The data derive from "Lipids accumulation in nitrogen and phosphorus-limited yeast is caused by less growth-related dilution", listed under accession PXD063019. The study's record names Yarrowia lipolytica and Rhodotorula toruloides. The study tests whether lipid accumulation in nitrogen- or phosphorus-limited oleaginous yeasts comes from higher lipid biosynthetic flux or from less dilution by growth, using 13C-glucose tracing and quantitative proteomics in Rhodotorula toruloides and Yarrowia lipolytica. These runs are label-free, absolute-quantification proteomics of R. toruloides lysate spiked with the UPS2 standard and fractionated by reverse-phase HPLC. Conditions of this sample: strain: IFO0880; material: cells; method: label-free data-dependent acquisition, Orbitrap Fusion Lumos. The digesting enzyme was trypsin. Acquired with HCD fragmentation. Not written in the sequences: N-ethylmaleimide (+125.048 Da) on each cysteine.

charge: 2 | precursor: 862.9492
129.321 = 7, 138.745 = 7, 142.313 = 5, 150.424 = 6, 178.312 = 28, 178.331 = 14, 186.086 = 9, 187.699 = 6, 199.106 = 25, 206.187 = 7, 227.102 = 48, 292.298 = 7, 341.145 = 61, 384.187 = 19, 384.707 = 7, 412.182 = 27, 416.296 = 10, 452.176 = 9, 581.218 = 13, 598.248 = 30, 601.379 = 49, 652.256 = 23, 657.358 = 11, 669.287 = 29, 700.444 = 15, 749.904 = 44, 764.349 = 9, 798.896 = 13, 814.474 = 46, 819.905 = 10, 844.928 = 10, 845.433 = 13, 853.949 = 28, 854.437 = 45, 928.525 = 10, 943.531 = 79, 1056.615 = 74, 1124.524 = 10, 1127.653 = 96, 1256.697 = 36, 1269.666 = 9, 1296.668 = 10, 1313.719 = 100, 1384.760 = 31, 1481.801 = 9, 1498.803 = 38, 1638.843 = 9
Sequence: PENAGEAIENVGQLRK, probability 99%
Elemental formula: C72H121N23O26
Precursor mass error: -0.8 ppm
Explained intensity: 81%
Bond coverage: 10 of 15
Neutral mass: 1723.884 Da
Termini: one end was not made by the enzyme
Residues whose order the peaks leave open: P1-E2, E9-N10, G12-Q13, L14-K16
Assigned peaks: internal NA 186.086 | a2 199.106 | b2 227.102 | b3 341.145 | a4 384.187 | b4 412.182 | y3 416.296 | b5-NH3 452.176 | b6-NH3 581.218 | b6 598.248 | y5 601.379 | b7-NH3 652.256 | y12++ 657.358 | b7 669.287 | y6 700.444 | y14++ 749.904 | b8-H2O 764.349 | p-H2O++ 853.949 | p-NH3++ 854.437 | y8 943.531 | y9 1056.615 | b11 1124.524 | y10 1127.653 | y11 1256.697 | y12 1313.719 | y13 1384.760 | y14 1498.803